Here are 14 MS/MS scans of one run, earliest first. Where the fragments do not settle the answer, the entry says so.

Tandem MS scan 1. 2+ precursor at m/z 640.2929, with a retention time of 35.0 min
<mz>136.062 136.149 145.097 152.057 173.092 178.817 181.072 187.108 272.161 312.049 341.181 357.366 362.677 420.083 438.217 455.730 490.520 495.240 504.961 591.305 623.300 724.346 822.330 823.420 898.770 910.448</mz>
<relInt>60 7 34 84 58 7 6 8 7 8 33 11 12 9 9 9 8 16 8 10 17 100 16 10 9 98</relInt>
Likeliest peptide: TAVSVTQGGHS(+79.97)R
Match confidence: 99%
PTMs: phosphorylation on S11
Elemental formula: C48H83N18O21P
Intensity explained: 67%
From protein: Pre-B-cell leukemia transcription factor 2 (PBX2, P40425)
Fragment assignments:
* 145.097 = a(2)
* 173.092 = b(2)
* 187.108 = internal-VS
* 272.161 = b(3)
* 341.181 = b(4)-H2O
* 362.677 = y(7)-H3PO4^2
* 438.217 = y(4)-H3PO4
* 455.730 = y(9)-H3PO4^2
* 495.240 = y(5)-H3PO4
* 591.305 = precursor-H3PO4^2
* 623.300 = y(6)-H3PO4
* 724.346 = y(7)-H3PO4
* 822.330 = y(7)
* 823.420 = y(8)-H3PO4
* 910.448 = y(9)-H3PO4

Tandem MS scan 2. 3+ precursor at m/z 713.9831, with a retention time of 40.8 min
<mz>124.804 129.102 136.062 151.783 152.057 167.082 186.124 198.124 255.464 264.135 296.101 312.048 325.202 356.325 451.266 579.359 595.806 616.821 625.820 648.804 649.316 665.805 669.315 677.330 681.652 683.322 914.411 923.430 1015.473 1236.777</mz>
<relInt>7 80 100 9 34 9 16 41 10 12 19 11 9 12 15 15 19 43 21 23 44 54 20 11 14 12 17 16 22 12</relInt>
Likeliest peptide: KS(+79.97)PVGKS(+79.97)PPSTGSTYGSSQK
Match confidence: 85%
PTMs: phosphorylation on S2 and phosphorylation on S7
Elemental formula: C84H140N24O37P2
Intensity explained: 38%
From protein: Thyroid hormone receptor-associated protein 3 (THRAP3, Q9Y2W1)
Fragment assignments:
* 129.102 = y(1)-H2O
* 198.124 = b(2)-H3PO4
* 296.101 = b(2)
* 451.266 = b(5)-H3PO4
* 579.359 = b(6)-H3PO4
* 648.804 = y(13)^2
* 669.315 = y(6)
* 677.330 = b(6)
* 683.322 = y(14)-H3PO4^2
* 914.411 = y(9)
* 1015.473 = y(10)

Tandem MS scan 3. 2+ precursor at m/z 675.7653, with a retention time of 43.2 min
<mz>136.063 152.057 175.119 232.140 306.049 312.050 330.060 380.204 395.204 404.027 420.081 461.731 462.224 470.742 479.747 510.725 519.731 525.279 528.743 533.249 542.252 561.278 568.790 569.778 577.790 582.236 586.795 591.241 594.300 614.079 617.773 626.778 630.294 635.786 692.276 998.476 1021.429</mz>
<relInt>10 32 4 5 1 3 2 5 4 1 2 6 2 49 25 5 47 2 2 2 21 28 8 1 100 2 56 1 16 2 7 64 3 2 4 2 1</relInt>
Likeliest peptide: VDGPRS(+79.97)PS(+79.97)YGR
Match confidence: 99%
PTMs: phosphorylation on S6 and phosphorylation on S8
Elemental formula: C50H81N17O23P2
Intensity explained: 33%
From protein: Serine/arginine-rich splicing factor 1 (SRSF1, Q07955)
Fragment assignments:
* 175.119 = y(1)
* 232.140 = y(2)
* 395.204 = y(3)
* 519.731 = y(9)-H3PO4^2
* 525.279 = b(5)
* 561.278 = y(5)-H3PO4
* 594.300 = b(6)-H3PO4
* 626.778 = precursor-H3PO4^2
* 692.276 = b(6)

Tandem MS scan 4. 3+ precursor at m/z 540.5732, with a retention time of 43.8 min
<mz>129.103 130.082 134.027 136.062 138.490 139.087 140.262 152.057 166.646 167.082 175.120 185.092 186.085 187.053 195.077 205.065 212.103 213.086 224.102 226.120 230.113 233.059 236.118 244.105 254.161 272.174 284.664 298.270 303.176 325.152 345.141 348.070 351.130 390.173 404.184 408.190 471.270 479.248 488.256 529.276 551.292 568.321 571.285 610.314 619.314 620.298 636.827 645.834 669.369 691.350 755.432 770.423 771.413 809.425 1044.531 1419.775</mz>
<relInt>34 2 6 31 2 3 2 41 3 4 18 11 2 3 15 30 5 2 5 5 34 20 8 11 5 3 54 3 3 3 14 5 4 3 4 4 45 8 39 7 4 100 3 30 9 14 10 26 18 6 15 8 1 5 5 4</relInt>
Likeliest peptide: TQDPSS(+79.97)PGTTPPQAR
Match confidence: 70%
Alternative assignments: TQDPS(+79.97)SPGTTPPQAR, probability 25%
The peaks do not settle the modification site.
From protein: Chromatin assembly factor 1 subunit B (CHAF1B, Q13112)
Fragment assignments for the first candidate:
* 167.082 = internal-PS-H2O
* 175.120 = y(1)
* 185.092 = internal-PS
* 212.103 = b(2)-H2O
* 213.086 = b(2)-NH3
* 226.120 = internal-PQ
* 230.113 = b(2)
* 284.664 = y(5)^2
* 345.141 = b(3)
* 471.270 = y(4)
* 551.292 = y(5)-NH3
* 568.321 = y(5)
* 669.369 = y(6)
* 770.423 = y(7)
* 809.425 = y(8)-H2O

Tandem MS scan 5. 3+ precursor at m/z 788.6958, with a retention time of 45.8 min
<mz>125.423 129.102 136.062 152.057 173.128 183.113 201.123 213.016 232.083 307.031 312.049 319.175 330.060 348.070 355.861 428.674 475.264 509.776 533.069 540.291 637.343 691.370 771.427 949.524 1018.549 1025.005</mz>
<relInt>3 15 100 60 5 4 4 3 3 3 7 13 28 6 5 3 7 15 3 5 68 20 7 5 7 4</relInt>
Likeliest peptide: VTENGGS(+79.97)PQGIKS(+79.97)PSKPPGPNR
Match confidence: 85%
PTMs: phosphorylation on S7 and phosphorylation on S13
Elemental formula: C93H156N30O38P2
Intensity explained: 35%
From protein: Ras-responsive element-binding protein 1 (RREB1, Q92766)
Fragment assignments:
* 173.128 = a(2)
* 183.113 = b(2)-H2O
* 201.123 = b(2)
* 319.175 = y(6)^2
* 475.264 = y(9)^2
* 509.776 = y(10)-H3PO4^2
* 540.291 = y(5)
* 637.343 = y(6)
* 771.427 = y(15)-H3PO4^2
* 949.524 = y(9)
* 1018.549 = y(10)-H3PO4

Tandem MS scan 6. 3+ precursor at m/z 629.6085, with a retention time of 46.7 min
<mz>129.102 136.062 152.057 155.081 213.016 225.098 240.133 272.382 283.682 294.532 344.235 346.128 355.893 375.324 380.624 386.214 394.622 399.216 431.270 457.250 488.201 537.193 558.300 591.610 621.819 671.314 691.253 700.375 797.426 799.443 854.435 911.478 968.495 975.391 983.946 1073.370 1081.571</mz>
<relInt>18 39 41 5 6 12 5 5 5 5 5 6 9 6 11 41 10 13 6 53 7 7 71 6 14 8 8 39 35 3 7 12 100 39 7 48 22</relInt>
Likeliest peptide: QNS(+79.97)GDSHLGGGPAATAGGPR
Match confidence: 55%
Alternative assignments: QNSGDS(+79.97)HLGGGPAATAGGPR, probability 35%
The peaks do not settle the modification site.
From protein: Sex comb on midleg-like protein 4 (SCML4, Q8N228)
Fragment assignments for the first candidate:
* 155.081 = internal-GP
* 225.098 = b(2)-H2O
* 240.133 = internal-PAA
* 386.214 = y(4)
* 394.622 = b(7)-H2O^2
* 399.216 = y(9)^2
* 457.250 = y(5)
* 537.193 = b(11)-NH3^2
* 558.300 = y(6)
* 700.375 = y(8)
* 797.426 = y(9)
* 854.435 = y(10)
* 911.478 = y(11)
* 968.495 = y(12)
* 1073.370 = b(11)-NH3
* 1081.571 = y(13)

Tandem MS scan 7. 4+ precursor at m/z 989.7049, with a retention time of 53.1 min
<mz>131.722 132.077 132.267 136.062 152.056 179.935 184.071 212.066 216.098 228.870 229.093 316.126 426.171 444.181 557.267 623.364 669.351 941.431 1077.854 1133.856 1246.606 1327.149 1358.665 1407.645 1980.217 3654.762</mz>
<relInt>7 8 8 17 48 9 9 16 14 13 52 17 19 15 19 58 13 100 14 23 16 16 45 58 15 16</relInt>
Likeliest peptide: NNSQIASGQNQPQAAAGSHQLSM(+15.99)GQPHNAAGPS(+79.97)PHTLR
Match confidence: 50%
Alternative assignments: NNSQIASGQNQPQAAAGSHQLS(+79.97)M(+15.99)GQPHNAAGPSPHTLR, probability 5%; NNSQIASGQNQPQAAAGS(+79.97)HQLSM(+15.99)GQPHNAAGPSPHTLR, probability 5%
The peaks do not settle the modification site.
Fragment assignments for the first candidate:
* 212.066 = b(2)-NH3
* 216.098 = internal-SQ
* 229.093 = b(2)
* 316.126 = b(3)
* 426.171 = b(4)-H2O
* 444.181 = b(4)
* 557.267 = b(5)
* 623.364 = y(5)
* 1133.856 = y(33)^3
* 1358.665 = y(27)-H3PO4^2
* 1407.645 = y(27)^2

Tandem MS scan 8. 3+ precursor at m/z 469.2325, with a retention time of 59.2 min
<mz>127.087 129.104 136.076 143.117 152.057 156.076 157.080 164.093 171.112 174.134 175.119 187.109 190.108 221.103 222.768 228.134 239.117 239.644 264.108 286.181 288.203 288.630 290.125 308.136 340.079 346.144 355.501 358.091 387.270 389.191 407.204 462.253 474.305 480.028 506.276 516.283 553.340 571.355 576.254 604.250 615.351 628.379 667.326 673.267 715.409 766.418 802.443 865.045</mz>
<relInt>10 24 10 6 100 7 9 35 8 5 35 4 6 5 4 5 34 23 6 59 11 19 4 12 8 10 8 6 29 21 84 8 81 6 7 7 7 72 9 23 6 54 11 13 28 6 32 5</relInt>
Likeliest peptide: HTS(+79.97)VVSSGPSVLR
Match confidence: 90%
Alternative assignments: HT(+79.97)SVVSSGPSVLR, probability 5%
The peaks do not settle the modification site.
PTMs: phosphorylation on S3
Elemental formula: C56H97N18O22P
Intensity explained: 62%
From protein: Nuclear receptor corepressor 1 (NCOR1, O75376)
Fragment assignments for the first candidate:
* 175.119 = y(1)
* 187.109 = internal-VS
* 221.103 = b(2)-H2O
* 239.117 = b(2)
* 286.181 = y(5)^2
* 288.203 = y(2)
* 308.136 = b(3)-H3PO4
* 346.144 = b(6)^2
* 387.270 = y(3)
* 407.204 = b(4)-H3PO4
* 474.305 = y(4)
* 506.276 = b(5)-H3PO4
* 553.340 = y(5)-H2O
* 571.355 = y(5)
* 576.254 = a(5)
* 604.250 = b(5)
* 628.379 = y(6)
* 673.267 = b(6)-H2O
* 715.409 = y(7)
* 802.443 = y(8)

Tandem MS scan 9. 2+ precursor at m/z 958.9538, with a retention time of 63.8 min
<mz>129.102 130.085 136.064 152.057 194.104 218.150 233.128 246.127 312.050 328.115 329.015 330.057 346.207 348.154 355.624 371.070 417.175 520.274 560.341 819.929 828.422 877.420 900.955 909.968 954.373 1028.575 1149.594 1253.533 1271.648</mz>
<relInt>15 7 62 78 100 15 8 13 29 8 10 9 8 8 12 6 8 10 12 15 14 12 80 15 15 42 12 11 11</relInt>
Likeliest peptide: YPSSISSS(+79.97)PQKDLTQAK
Match confidence: 55%
Alternative assignments: YPSSIS(+79.97)SSPQKDLTQAK, probability 15%; YPSS(+79.97)ISSSPQKDLTQAK, probability 10%; YPSSISS(+79.97)SPQKDLTQAK, probability 10%
The peaks do not settle the modification site.
From protein: Ubiquitin-associated protein 2-like (UBAP2L, Q14157)
Fragment assignments for the first candidate:
* 129.102 = y(1)-H2O
* 130.085 = y(1)-NH3
* 218.150 = y(2)
* 233.128 = a(2)
* 346.207 = y(3)
* 348.154 = b(3)
* 417.175 = b(4)-H2O
* 560.341 = y(5)
* 877.420 = y(16)^2
* 909.968 = precursor-H3PO4^2
* 1028.575 = y(9)
* 1271.648 = y(12)-H3PO4

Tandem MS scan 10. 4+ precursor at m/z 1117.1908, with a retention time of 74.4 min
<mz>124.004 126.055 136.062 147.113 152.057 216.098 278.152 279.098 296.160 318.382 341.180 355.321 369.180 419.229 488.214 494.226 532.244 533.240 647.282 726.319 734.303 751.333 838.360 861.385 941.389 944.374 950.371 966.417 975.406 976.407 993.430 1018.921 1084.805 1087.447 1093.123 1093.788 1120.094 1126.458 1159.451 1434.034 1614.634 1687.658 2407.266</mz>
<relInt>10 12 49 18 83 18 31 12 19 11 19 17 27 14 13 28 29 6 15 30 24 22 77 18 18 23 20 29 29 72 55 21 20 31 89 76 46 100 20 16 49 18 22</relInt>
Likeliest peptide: QSGLYDSQNPPTVNNC(+57.02)AQDRES(+79.97)PDGS(+79.97)YTEEQSQESEMK
Match confidence: 30%
Alternative assignments: QSGLYDSQNPPTVNNC(+57.02)AQDRES(+79.97)PDGSYT(+79.97)EEQSQESEMK, probability 20%; QSGLYDSQNPPTVNNC(+57.02)AQDRES(+79.97)PDGSY(+79.97)TEEQSQESEMK, probability 20%; QSGLYDSQNPPTVNNC(+57.02)AQDRESPDGS(+79.97)YT(+79.97)EEQSQESEMK, probability 5%
The peaks do not settle the modification site.
Fragment assignments for the first candidate:
* 147.113 = y(1)
* 216.098 = b(2)
* 278.152 = y(2)
* 296.160 = internal-PPT
* 369.180 = b(4)-NH3
* 494.226 = y(4)
* 532.244 = b(5)-NH3
* 734.303 = b(7)-NH3
* 751.333 = b(7)
* 838.360 = y(7)
* 861.385 = b(8)-H2O
* 966.417 = y(8)
* 975.406 = b(9)-H2O
* 976.407 = b(9)-NH3
* 993.430 = b(9)
* 1434.034 = y(24)-H3PO4^2
* 1614.634 = y(14)-H3PO4

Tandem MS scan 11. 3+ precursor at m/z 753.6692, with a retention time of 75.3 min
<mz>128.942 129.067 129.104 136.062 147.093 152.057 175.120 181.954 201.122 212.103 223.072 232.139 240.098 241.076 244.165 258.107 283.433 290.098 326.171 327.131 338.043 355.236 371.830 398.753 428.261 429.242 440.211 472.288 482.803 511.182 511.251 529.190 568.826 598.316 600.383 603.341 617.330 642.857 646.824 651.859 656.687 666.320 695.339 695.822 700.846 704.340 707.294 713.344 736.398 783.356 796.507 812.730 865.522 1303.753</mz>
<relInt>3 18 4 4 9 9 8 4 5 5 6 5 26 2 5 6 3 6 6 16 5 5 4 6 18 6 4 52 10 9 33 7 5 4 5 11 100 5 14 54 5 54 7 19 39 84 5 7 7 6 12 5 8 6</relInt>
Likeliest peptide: EQSSDLTPS(+79.97)GDVS(+79.97)PVKPLSR
Match confidence: 75%
Alternative assignments: EQSSDLT(+79.97)PSGDVS(+79.97)PVKPLSR, probability 15%
The peaks do not settle the modification site.
From protein: Microprocessor complex subunit DGCR8 (DGCR8, Q8WYQ5)
Fragment assignments for the first candidate:
* 175.120 = y(1)
* 240.098 = b(2)-H2O
* 258.107 = b(2)
* 290.098 = internal-SSD
* 327.131 = b(3)-H2O
* 398.753 = y(7)^2
* 472.288 = y(4)
* 482.803 = y(9)-H3PO4^2
* 529.190 = b(5)-H2O
* 568.826 = y(11)-H3PO4^2
* 600.383 = y(5)
* 700.846 = y(13)-H3PO4^2
* 796.507 = y(7)
* 865.522 = y(8)-H3PO4

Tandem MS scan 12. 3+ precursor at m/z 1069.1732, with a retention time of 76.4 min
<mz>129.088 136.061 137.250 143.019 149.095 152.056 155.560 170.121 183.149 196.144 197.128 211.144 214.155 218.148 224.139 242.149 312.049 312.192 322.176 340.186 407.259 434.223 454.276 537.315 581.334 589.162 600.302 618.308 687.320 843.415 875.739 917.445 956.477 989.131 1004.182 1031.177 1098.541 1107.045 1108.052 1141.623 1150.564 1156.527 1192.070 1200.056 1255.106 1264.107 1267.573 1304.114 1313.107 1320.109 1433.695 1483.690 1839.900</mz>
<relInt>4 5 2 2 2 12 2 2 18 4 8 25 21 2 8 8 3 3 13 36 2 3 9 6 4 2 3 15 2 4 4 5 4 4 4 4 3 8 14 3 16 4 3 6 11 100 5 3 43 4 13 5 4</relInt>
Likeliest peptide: QLPLEPESPSGQVGPRPAPPQEES(+79.97)PSSEAK
Match confidence: 90%
PTMs: phosphorylation on S24
Elemental formula: C134H214N37O52P
Intensity explained: 66%
From protein: MAP7 domain-containing protein 1 (MAP7D1, Q3KQU3)
Fragment assignments:
* 183.149 = internal-LP-CO
* 211.144 = internal-LP
* 214.155 = a(2)
* 218.148 = y(2)
* 224.139 = b(2)-H2O
* 242.149 = b(2)
* 322.176 = b(3)-NH3
* 340.186 = internal-PLE
* 434.223 = y(4)
* 581.334 = b(5)
* 600.302 = y(6)-H2O
* 618.308 = y(6)
* 687.320 = y(7)-H3PO4
* 1156.527 = y(22)^2
* 1200.056 = y(23)^2
* 1264.107 = y(25)-H3PO4^2
* 1267.573 = y(12)-H3PO4
* 1304.114 = y(25)-H2O^2
* 1313.107 = y(25)^2
* 1433.695 = y(28)-H3PO4^2

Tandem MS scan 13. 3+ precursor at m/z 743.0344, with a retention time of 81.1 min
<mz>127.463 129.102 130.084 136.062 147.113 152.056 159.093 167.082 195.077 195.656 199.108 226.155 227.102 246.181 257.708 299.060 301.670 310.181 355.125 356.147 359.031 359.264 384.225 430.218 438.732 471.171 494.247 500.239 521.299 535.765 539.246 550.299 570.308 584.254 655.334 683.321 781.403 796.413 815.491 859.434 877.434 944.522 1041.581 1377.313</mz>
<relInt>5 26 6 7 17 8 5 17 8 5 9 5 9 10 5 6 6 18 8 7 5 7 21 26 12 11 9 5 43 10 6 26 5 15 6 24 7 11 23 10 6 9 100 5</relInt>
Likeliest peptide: KPSAPS(+79.97)PPDQTPEEDLVIVK
Match confidence: 95%
PTMs: phosphorylation on S6
Elemental formula: C95H156N23O36P
Intensity explained: 72%
From protein: Zinc finger protein with KRAB and SCAN domains 8 (ZKSCAN8, Q15776)
Fragment assignments:
* 129.102 = y(1)-H2O
* 130.084 = y(1)-NH3
* 147.113 = y(1)
* 199.108 = internal-TP
* 226.155 = b(2)
* 227.102 = internal-PE
* 246.181 = y(2)
* 356.147 = internal-PEE
* 359.264 = y(3)
* 384.225 = b(4)
* 430.218 = b(9)-H3PO4^2
* 471.171 = internal-PEED
* 494.247 = b(10)-H3PO4^2
* 521.299 = y(9)^2
* 539.246 = internal-PPDQT
* 550.299 = b(6)-H3PO4
* 584.254 = internal-PEEDL
* 683.321 = internal-PEEDLV
* 781.403 = y(14)-H2O^2
* 815.491 = y(7)
* 859.434 = b(9)-H3PO4
* 944.522 = y(8)
* 1041.581 = y(9)

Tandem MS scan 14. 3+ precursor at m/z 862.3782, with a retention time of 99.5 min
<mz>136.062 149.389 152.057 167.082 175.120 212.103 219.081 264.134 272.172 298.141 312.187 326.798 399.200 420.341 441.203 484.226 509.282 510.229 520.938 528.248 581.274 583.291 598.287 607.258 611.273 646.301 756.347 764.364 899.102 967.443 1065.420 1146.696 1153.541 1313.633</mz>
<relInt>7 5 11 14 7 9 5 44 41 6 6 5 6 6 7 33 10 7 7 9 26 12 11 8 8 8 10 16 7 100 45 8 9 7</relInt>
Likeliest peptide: SMVS(+79.97)PVPSPTGTISVPNSC(+57.02)PAS(+79.97)PR
Match confidence: 60%
Alternative assignments: SMVSPVPS(+79.97)PTGTISVPNSC(+57.02)PAS(+79.97)PR, probability 20%
The peaks do not settle the modification site.
Fragment assignments for the first candidate:
* 175.120 = y(1)
* 212.103 = internal-PN
* 219.081 = b(2)
* 272.172 = y(2)
* 484.226 = b(5)-H3PO4
* 509.282 = y(5)-H3PO4
* 583.291 = b(6)-H3PO4
* 607.258 = y(5)
* 756.347 = y(7)-H3PO4
* 967.443 = y(9)-H3PO4
* 1065.420 = y(9)
* 1153.541 = y(11)-H3PO4

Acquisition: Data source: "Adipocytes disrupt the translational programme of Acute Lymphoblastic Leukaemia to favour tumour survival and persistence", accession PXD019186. The sample was sourced from Homo sapiens. Recorded for this sample: strain: Nalm-6; material: leukaemia cells isolated from co-culture; health: acute lymphoblastic leukaemia; medium: RPMI 1640 with 10% FBS; extract: phosphopeptides (TiO2 enrichment). Cleavage enzyme: trypsin. MS used: Q Exactive.